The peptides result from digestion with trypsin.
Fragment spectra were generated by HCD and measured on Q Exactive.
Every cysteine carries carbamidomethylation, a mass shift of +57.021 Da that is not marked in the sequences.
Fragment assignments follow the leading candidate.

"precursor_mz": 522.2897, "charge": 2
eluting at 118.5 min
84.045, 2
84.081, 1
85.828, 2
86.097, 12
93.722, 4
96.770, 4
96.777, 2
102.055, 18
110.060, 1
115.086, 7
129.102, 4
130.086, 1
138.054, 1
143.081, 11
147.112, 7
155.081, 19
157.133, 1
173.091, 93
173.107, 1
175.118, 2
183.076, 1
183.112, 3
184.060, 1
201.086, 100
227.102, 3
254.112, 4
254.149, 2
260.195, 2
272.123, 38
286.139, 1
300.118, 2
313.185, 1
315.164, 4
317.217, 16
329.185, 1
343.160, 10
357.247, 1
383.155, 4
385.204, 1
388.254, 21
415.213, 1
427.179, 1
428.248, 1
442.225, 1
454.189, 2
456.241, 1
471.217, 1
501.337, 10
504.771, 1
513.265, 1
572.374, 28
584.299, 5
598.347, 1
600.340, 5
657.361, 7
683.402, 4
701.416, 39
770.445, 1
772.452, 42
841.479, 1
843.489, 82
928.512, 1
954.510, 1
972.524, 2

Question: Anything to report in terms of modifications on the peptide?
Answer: No reportable modification.

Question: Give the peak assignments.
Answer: 84.05 Imm-E-H2O | 84.08 Imm-K-NH3 | 86.10 Imm-L/I | 102.06 Imm-E | 115.09 AA-CO internal | 129.10 y1-H2O | 130.09 y1-NH3 | 143.08 AA internal | 147.11 y1 | 173.09 a2 | 183.08 b2-H2O | 201.09 b2 | 254.11 b3-H2O | 260.20 y2 | 272.12 b3 | 313.19 AIAG internal | 315.16 a4 | 317.22 y3 | 343.16 b4 | 385.20 AEAI internal | 388.25 y4 | 454.19 b5-H2O | 501.34 y5 | 572.37 y6 | 683.40 y7-H2O | 701.42 y7 | 772.45 y8 | 843.49 y9 | 972.52 y10

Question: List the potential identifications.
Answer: AEAAEAIAGLK 99%
Probable co-eluting peptide: ISALGPGGLTR (2+, m/z 521.31): 175.12 y1 | 600.34 y6 | 657.36 y7 | 770.45 y8 | 841.48 y9 | 928.51 y10